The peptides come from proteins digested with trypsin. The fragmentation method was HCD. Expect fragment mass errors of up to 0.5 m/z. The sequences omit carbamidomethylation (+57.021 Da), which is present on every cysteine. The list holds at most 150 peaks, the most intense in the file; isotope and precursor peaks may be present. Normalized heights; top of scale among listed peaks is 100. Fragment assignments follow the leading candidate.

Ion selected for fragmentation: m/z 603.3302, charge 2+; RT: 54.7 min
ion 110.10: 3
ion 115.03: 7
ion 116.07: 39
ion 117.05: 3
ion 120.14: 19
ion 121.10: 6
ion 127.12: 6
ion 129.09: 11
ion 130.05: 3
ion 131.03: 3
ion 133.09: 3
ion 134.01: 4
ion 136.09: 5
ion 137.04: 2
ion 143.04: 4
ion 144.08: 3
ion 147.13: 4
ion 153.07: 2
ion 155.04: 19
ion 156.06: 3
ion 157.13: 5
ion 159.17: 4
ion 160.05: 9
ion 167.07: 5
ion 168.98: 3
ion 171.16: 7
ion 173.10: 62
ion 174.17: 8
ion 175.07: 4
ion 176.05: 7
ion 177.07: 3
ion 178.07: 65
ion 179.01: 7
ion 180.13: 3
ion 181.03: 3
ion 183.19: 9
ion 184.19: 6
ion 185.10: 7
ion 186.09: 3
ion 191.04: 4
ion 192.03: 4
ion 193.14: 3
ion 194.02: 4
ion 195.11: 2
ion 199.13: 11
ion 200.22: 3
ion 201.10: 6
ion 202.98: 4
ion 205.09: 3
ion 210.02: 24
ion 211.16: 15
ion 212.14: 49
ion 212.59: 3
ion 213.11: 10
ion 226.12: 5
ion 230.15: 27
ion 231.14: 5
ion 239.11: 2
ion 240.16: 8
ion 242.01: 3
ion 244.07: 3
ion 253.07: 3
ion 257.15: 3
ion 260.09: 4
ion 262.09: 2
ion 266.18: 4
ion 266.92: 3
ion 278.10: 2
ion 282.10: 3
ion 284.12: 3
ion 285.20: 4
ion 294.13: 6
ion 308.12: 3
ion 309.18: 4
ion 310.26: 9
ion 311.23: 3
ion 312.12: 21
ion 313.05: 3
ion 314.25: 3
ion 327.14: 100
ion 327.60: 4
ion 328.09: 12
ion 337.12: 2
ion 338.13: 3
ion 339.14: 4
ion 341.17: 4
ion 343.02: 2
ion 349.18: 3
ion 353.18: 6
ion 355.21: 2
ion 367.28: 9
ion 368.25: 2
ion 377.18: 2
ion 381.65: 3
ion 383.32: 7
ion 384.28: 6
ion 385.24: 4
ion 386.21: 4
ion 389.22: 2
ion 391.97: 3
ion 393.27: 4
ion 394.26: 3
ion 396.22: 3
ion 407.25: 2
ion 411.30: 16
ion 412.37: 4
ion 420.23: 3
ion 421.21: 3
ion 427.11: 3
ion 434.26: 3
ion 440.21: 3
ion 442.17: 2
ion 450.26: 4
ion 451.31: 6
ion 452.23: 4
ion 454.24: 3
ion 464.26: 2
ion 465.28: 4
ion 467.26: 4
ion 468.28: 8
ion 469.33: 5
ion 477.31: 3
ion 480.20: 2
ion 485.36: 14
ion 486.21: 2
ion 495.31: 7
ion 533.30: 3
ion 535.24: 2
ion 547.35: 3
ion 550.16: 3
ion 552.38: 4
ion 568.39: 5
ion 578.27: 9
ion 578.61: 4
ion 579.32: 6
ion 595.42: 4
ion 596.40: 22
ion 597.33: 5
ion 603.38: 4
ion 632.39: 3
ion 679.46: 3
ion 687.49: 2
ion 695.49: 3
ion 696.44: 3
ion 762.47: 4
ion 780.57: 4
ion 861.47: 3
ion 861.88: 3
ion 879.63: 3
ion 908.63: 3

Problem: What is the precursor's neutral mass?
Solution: Mass (neutral) 1204.646 Da, computed as (m/z − 1.00728) × 2.

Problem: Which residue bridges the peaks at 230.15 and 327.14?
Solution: A gap of 96.99 fits proline (P), residue mass 97.05.

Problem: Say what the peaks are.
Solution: y1 +P = 116.07, y2 +G = 173.10, y3 +G = 230.15, y4 +P = 327.14, b2 +TP = 199.13, b3 +I = 312.12, b4 +V = 411.30, b5 +G = 468.28, b6 +Q = 596.40, y2-H2O = 155.04, y3-H2O = 212.14, b4-H2O = 393.27, b5-H2O = 450.26, b6-H2O = 578.27, b9-H2O = 861.47, a2 = 171.16, a4 = 383.32, b4 isotope = 412.37, b6 isotope = 597.33

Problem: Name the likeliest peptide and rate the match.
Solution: TPIVGQPSVPGGP
Chance of being right: 99%
Other possibilities: none found